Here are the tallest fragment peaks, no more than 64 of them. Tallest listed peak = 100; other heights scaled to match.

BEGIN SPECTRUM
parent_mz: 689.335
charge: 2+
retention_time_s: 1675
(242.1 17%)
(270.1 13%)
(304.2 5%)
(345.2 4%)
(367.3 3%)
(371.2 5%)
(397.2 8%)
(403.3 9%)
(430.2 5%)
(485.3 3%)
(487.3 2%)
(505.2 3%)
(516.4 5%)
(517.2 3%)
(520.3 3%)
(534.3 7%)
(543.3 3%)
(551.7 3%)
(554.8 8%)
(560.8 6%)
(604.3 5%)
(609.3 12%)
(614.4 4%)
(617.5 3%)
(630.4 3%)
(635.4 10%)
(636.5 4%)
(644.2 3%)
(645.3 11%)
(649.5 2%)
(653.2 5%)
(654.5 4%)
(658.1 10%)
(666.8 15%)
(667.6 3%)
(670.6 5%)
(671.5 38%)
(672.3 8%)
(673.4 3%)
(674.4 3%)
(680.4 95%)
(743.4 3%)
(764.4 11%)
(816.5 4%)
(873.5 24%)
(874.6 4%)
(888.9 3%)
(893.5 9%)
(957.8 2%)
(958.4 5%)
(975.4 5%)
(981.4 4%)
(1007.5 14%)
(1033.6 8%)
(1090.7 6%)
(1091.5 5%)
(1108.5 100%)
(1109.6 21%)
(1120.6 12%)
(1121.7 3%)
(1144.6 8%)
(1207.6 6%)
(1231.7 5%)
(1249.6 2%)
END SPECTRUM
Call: [+57.0215]-LVTNEETHYSK, probability 0.80 / something unlisted, probability 0.20
Fragment annotation: 270.1 [b2+], 371.2 [b3+], 397.2 [y3+], 485.3 [b4+], 516.4 [y4-H2O+], 534.3 [y4+], 554.8 [y9++], 614.4 [b5+], 635.4 [y5+], 636.5 [y5+ iso1], 680.4 [prec-H2O++], 743.4 [b6+], 764.4 [y6+], 816.5 [a7+], 893.5 [y7+], 1007.5 [y8+], 1108.5 [y9+], 1109.6 [y9+ iso1], 1144.6 [b9+], 1207.6 [y10+], 1231.7 [b10+]

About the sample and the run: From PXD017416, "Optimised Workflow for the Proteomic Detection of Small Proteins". The analysed material came from Bacillus subtilis subsp. subtilis str. 168. Digestion was done with trypsin. Fragmentation | CID. MS2 resolution: low (0.5 m/z tolerance).